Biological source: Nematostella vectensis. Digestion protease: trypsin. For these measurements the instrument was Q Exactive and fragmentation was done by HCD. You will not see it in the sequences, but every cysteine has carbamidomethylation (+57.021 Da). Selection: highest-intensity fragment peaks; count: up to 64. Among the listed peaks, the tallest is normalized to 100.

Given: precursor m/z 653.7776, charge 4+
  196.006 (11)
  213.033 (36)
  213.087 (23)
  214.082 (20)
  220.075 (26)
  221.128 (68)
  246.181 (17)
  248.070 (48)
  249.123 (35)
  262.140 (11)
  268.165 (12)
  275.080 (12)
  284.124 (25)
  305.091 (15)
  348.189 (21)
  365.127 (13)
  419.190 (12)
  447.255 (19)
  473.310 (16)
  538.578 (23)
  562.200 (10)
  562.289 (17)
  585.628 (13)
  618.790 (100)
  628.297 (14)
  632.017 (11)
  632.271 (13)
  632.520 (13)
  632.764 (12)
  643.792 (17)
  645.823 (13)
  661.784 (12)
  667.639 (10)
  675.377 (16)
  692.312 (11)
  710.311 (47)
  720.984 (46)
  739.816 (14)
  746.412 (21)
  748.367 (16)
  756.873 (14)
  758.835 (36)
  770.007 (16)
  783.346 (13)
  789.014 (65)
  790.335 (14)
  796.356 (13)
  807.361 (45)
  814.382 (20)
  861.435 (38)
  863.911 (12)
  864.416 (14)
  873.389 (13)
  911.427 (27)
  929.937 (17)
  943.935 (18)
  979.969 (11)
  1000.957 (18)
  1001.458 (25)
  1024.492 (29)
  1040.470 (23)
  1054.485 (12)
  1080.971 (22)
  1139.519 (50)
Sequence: SCGFCNCVDKESKEYCDNLVK
ID confidence: high, 99%
Modifications: only the fixed ones
Molecular formula: C106H166N30O39S4
Precursor mass error: +0.1 ppm
Matched intensity: 37%
Bonds covered: 15 of 20
Species: Nematostella vectensis
Precursor neutral mass: 2611.081 Da
Order not shown by the fragments: K10-E11, S12-K13, C16-D17, N18-L19, V20-K21
Fragment ions:
a2 220.075
y2 246.181
b2 248.070
b3 305.091
int. CGF 365.127
y4 473.310
y10^2+ 628.297
y20^4+ 632.017
y20^4+ 13C 632.271
y20^4+ 13C2 632.520
y16^3+ 667.639
y17^3+ 720.984
y6 748.367
y12^2+ 756.873
y18^3+ 770.007
y19^3+ 789.014
y13^2+ 814.382
y14^2+ 863.911
y14^2+ 13C 864.416
y7 911.427
y15^2+ 943.935
y16^2+ 1000.957
y16^2+ 13C 1001.458
y8 1040.470
y17^2+ 1080.971